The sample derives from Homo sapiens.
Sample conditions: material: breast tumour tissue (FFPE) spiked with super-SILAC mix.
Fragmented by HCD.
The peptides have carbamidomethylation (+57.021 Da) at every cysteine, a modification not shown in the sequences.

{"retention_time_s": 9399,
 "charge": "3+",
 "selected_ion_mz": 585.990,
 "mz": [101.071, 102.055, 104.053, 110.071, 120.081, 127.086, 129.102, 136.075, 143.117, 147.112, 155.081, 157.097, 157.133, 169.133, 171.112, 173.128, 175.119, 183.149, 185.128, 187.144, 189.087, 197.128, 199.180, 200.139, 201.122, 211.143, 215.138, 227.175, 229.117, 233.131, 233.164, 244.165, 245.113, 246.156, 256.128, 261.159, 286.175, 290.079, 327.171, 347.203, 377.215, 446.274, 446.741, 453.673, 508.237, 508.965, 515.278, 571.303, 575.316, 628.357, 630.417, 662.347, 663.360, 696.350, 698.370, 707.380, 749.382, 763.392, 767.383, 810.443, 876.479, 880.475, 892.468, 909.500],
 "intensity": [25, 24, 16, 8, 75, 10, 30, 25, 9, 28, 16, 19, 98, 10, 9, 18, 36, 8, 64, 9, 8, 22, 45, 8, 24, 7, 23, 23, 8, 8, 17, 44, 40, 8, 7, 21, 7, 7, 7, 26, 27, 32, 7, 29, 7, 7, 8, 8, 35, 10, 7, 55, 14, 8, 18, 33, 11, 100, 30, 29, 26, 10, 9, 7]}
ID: AITGPPTELITSEVTAR, 99%
Elemental formula: C76H130N20O27
Calculated monoisotopic mass: 1754.9414 Da
Matched intensity: 58%
Bonds covered: 12 of 16
Source protein: Collagen alpha-1(XIV) chain (COL14A1, Q05707)
Species: Homo sapiens
Precursor neutral mass: 1754.948 Da
Peak identities: y7 (763.392), a2 (157.133), b2 (185.128), y6 (662.347), internal-LI-CO (199.180), y1 (175.119), y5 (575.316), y13++ (707.380), y4 (446.274), b8 (767.383), y8 (876.479), y3 (347.203), imm(E) (102.055), internal-VT (201.122), internal-LI (227.175), internal-IT (215.138), internal-IT-H2O (197.128), internal-VT-CO (173.128), y13-H2O++ (698.370), internal-GP (155.081), b8-H2O (749.382), internal-GP-CO (127.086), b9 (880.475), internal-IT-CO (187.144), internal-EV (229.117), internal-TS (189.087), y2 (246.156), internal-TGP (256.128), b3 (286.175)